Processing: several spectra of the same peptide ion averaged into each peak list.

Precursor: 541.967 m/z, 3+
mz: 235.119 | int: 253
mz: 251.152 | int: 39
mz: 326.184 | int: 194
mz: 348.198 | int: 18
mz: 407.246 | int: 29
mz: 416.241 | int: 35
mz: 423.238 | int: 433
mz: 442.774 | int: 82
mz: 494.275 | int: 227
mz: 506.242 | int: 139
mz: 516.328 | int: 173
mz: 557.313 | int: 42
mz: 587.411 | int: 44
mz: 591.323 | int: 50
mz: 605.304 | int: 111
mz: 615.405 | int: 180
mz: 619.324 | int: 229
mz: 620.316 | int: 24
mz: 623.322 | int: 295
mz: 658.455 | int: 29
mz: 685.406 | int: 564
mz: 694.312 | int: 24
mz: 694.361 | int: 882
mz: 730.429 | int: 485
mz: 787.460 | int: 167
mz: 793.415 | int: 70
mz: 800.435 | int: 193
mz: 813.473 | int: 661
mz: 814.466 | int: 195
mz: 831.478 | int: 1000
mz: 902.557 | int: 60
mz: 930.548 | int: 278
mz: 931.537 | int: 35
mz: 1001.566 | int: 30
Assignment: VRIFVDTVAEAPHIG (prob. 99%)
Mods: none
Theoretical neutral mass: 1622.8780 Da
Cleavages seen: 9 of 14
Assignments: int. PH at 235.119, int. HI at 251.152, y3 at 326.184, b7^2 at 416.241, y4 at 423.238, y5 at 494.275, b4 at 516.328, a5 at 587.411, y6-H2O at 605.304, b5 at 615.405, y12-H2O^2 at 619.324, y6 at 623.322, y7 at 694.361, b6 at 730.429, y8 at 793.415, b7-H2O at 813.473, b7-H2O M+1 at 814.466, b7 at 831.478, a8 at 902.557, b8 at 930.548, b8 M+1 at 931.537

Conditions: The sample was prepared from Zea mays. Spectra were acquired by CID fragmentation.